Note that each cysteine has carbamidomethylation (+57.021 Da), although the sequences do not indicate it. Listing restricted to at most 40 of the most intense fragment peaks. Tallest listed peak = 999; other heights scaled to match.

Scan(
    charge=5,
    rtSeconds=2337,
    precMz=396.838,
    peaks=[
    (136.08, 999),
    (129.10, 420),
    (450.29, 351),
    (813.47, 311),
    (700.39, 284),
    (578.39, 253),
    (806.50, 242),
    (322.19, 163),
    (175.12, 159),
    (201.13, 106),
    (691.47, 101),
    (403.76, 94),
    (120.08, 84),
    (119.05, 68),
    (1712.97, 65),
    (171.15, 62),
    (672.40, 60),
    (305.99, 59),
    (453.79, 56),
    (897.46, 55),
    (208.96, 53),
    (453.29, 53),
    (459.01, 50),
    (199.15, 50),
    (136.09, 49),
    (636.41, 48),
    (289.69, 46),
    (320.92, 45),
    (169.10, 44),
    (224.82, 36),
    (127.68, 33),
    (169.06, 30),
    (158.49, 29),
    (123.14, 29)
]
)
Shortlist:
  KYHISALYVVDLKKFR: 99%
Molecular formula: C95H150N24O22; Matched intensity: 76%; Bond coverage: 9 of 15; Precursor neutral mass: 1979.154 Da; Order not fixed by the main ion series: K1-A6, Y8-V9
Interpreted peaks: 120.08 imm. F, 136.08 imm. Y, 171.15 int. VV-CO, 175.12 y1, 199.15 int. VV, 201.13 int. IS, 289.69 y4++, 322.19 y2, 403.76 y6++, 450.29 y3, 453.29 y7++, 453.79 y7++ 13C, 578.39 y4, 672.40 a6, 691.47 y5, 700.39 b6, 806.50 y6, 813.47 b7

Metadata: The origin of the sample is Homo sapiens. Enzyme: trypsin. Tandem mass spectra were obtained by HCD.